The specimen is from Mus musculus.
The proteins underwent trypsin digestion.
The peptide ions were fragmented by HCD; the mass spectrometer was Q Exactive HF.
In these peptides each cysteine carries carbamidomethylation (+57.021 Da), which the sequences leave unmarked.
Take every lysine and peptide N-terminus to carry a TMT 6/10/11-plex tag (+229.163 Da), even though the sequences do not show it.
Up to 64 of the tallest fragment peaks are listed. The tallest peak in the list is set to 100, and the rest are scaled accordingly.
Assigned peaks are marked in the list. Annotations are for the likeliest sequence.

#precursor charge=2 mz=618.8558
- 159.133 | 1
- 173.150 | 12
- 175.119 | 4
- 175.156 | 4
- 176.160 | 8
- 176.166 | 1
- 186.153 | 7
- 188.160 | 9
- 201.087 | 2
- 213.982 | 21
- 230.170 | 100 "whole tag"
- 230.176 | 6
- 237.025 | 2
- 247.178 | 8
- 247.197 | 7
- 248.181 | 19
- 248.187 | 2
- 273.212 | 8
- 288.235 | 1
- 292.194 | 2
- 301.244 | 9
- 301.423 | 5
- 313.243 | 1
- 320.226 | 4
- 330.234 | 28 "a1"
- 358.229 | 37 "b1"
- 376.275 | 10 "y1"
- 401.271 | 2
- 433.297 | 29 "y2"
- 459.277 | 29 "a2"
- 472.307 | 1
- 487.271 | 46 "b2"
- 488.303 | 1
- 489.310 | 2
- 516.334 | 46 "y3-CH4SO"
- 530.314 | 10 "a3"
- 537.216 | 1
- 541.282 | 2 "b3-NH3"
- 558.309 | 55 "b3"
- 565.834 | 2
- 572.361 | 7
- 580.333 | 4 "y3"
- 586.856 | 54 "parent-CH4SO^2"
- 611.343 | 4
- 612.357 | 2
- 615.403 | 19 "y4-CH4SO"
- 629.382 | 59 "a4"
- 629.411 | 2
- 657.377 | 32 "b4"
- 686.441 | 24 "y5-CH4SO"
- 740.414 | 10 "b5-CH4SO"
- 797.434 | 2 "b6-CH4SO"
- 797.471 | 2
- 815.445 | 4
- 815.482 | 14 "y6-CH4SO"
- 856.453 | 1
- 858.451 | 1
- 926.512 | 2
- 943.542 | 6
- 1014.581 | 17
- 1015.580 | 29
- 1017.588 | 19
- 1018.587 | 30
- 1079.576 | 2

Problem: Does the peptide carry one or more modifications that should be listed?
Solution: Yes, modified as follows: oxidation on M5.

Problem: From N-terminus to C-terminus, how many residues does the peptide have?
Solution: 7 residues in total.

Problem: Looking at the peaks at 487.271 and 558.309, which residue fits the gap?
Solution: The spacing comes out at 71.038. That corresponds to alanine (A), residue mass 71.037.

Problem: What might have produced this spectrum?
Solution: QEAVM[+15.9949]GK
Est. probability: 99%

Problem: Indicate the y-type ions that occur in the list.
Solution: y1, y2 and y3.